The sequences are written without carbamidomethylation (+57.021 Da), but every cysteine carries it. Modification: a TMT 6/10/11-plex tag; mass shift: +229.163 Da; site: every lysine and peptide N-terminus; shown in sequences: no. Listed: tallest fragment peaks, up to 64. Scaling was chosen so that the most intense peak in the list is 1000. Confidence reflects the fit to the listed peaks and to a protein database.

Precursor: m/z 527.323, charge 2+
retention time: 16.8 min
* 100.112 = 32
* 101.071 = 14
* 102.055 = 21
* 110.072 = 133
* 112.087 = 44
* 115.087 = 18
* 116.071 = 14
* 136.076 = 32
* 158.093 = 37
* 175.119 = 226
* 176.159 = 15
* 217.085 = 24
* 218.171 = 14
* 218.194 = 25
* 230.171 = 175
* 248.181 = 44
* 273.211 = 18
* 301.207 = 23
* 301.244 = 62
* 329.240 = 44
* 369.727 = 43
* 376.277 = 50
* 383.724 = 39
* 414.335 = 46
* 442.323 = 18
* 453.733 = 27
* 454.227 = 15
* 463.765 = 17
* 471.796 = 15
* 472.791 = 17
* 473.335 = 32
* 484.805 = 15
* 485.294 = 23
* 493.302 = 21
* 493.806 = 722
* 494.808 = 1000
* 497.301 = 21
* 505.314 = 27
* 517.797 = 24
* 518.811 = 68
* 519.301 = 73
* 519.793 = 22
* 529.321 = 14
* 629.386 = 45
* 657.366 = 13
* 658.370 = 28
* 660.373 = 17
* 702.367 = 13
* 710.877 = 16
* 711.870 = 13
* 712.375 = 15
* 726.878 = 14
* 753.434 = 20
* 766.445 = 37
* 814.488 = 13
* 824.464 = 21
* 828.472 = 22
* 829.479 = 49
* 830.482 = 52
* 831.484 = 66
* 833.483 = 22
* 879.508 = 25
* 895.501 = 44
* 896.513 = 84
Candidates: {"ALNTHLR": "likely", "ASQIHIR": "unlikely"}
More than one sequence is compatible with the scan.
Annotation for the leading candidate:
mz,ion
110.072,H immonium
112.087,R-NH3 immonium
158.093,y1-NH3
175.119,y1
230.171,tag ion
273.211,a1
301.207,b1
383.724,b5^2
518.811,precursor-NH3^2
629.386,b4
753.434,y6
766.445,b5
879.508,b6

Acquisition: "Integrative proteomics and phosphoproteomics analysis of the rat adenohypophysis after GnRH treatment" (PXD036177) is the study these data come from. The biological material was derived from Rattus norvegicus. Sample details: material: adenohypophysis; multiplexed conditions: negative control and GnRH (gonadorelin) treated. The proteins were cleaved with trypsin. The instrument in this experiment was Q Exactive HF; ions were fragmented by HCD.